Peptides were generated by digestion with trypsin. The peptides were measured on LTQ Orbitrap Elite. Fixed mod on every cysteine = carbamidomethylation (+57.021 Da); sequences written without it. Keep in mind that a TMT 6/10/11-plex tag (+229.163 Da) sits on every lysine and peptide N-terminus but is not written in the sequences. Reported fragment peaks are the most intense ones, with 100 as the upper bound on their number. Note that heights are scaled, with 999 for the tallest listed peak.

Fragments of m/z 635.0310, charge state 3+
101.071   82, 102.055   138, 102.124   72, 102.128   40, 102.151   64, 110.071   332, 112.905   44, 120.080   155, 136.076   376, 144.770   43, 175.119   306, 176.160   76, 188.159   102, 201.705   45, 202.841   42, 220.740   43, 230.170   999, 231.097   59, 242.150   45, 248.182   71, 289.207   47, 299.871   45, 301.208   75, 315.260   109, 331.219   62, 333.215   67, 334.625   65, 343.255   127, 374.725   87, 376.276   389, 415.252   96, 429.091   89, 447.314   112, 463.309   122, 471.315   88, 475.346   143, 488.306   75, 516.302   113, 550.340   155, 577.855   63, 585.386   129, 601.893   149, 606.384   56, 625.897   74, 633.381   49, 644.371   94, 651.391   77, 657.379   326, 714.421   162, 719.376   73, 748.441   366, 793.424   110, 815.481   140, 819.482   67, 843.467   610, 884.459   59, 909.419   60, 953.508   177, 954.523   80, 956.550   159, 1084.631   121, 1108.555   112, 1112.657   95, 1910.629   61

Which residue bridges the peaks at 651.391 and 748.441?
The gap amounts to 97.050; the matching residue is proline (P) at residue mass 97.053.

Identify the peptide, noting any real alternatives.
LLEEEIQAPTSSK
How sure: 99%
Alternatives: n/a

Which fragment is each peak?
imm(Q) = 101.071, imm(E) = 102.055, whole tag = 230.170, a1 = 315.260, b1 = 343.255, y5++ = 374.725, y1 = 376.276, y2 = 463.309, y3 = 550.340, b3 = 585.386, y4-H2O = 633.381, y4 = 651.391, b4 = 714.421, y5 = 748.441, y6 = 819.482, b5 = 843.467, b6 = 956.550

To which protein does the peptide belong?
RNA polymerase II-associated factor 1 homolog (Paf1, Q4V886), residues 107 to 119.

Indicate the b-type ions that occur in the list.
b1, b3, b4, b5 and b6.